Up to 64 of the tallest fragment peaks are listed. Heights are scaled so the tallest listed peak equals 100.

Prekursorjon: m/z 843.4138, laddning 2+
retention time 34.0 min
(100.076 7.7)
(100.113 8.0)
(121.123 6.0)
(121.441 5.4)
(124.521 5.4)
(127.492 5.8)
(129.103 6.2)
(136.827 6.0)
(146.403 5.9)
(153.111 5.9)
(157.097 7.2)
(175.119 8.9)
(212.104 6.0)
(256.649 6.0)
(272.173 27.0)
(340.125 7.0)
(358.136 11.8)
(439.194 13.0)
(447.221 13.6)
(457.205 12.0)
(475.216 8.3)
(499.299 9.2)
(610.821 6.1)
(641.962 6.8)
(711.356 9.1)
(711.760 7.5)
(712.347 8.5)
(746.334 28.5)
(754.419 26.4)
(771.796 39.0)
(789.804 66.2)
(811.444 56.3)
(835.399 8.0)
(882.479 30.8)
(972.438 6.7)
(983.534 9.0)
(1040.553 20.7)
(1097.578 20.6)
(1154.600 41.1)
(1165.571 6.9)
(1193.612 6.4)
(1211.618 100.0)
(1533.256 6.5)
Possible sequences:
1. SSGSGVGGGGTAGPGTGGLPR (0.99)
Modifications: none
Theoretical neutral mass: 1684.8129 Da
Intensity explained: 60%
Protein match: Mitochondrial import receptor subunit TOM70 (TOMM70, O94826)
Protein positions: 18-38
Taxon: Homo sapiens
Observed mass: 1684.813 Da
Fragment ions: {"int. GV-CO": 129.10, "int. GV": 157.10, "y1": 175.12, "int. GPG": 212.10, "y2": 272.17, "b5-H2O": 358.14, "a6": 447.22, "b6-H2O": 457.21, "b6": 475.22, "y5": 499.30, "y8": 754.42, "y9": 811.44, "y10": 882.48, "y11": 983.53, "y12": 1040.55, "y13": 1097.58, "y14": 1154.60, "y15-H2O": 1193.61, "y15": 1211.62}

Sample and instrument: Taxon: Homo sapiens. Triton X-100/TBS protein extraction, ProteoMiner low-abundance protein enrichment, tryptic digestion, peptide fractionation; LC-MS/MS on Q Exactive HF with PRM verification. Recorded for this sample: material: kidney tissue; method: LC-MS/MS, Q Exactive HF. The fragmentation method was HCD.